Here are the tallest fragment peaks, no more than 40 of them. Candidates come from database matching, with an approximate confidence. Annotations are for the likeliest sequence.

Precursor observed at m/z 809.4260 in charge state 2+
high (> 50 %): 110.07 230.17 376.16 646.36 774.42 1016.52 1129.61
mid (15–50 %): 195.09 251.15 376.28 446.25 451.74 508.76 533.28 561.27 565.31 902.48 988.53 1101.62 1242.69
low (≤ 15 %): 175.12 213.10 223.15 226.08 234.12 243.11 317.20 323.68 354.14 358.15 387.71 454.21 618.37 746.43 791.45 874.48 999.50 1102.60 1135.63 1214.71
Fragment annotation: 376.16 y3 | 317.20 b1 | 446.25 b2 | 533.28 b3 | 646.36 b4 | 774.42 b5 | 902.48 b6 | 1016.52 b7 | 1129.61 b8 | 1242.69 b9 | 358.15 y3-H2O | 999.50 b7-NH3 | 618.37 a4 | 746.43 a5 | 874.48 a6 | 988.53 a7 | 1101.62 a8 | 195.09 int HG | 223.15 int LH-CO | 243.11 int QN | 251.15 int LH | 110.07 H immonium | 230.17 cleaved tag
Ranking:
#1 (tmt)-SESLQQNLLHGY (confident)
PTMs: a TMT 6/10/11-plex tag on the N-terminus; Elemental formula: C68[13C]4H113N18[15N]O23; Measured neutral mass: 1616.837 Da; Residues the ladder does not order: H10-Y12

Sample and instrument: Organisms in this study: Homo sapiens and Mus musculus. Recorded for this sample: method: TMT isobaric labelling, high pH reversed-phase fractionation, nanoLC-MS/MS DDA; fraction: fraction 10. The digestion used trypsin. Fragmentation by HCD.